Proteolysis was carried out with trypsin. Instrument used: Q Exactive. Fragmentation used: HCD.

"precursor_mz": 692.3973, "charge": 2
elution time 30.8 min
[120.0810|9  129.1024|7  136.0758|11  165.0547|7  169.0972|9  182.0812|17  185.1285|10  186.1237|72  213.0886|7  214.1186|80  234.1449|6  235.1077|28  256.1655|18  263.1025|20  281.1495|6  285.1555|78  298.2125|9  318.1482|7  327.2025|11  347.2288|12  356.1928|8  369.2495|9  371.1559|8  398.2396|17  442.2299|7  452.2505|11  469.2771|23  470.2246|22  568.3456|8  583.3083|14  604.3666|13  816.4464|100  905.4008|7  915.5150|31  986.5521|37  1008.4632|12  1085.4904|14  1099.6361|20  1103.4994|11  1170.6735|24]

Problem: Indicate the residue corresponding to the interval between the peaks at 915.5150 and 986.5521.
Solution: The residue mass of alanine (A) is 71.0371, which matches the gap of 71.0371.

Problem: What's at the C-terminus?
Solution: Lysine, K.

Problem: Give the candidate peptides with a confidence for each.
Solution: NVALAVPDSAVISK
Posterior probability: 99%

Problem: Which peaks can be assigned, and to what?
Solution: 129.1024 [y1-H2O], 185.1285 [int(AL)], 186.1237 [a2], 213.0886 [int(PD)], 214.1186 [b2], 234.1449 [y2], 256.1655 [int(ALA)], 285.1555 [b3], 347.2288 [y3], 371.1559 [int(PDSA)], 398.2396 [b4], 452.2505 [b5-NH3], 469.2771 [b5], 470.2246 [int(PDSAV)], 568.3456 [b6], 583.3083 [int(PDSAVI)], 604.3666 [y6], 816.4464 [y8], 915.5150 [y9], 986.5521 [y10], 1099.6361 [y11], 1170.6735 [y12]

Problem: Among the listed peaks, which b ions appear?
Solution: b2, b3, b4, b5 and b6.

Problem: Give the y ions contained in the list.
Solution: y2, y3, y6, y8, y9, y10, y11 and y12.

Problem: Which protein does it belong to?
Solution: Pilus assembly protein PilM (I8Y58_000463, A0AAN5KP26), residues 77 to 90 (other genes whose proteins hold it: 4).

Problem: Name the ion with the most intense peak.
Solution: m/z: 816.4464 | Ion: y8 | Description: the last 8 residues (PDSAVISK), charge 1+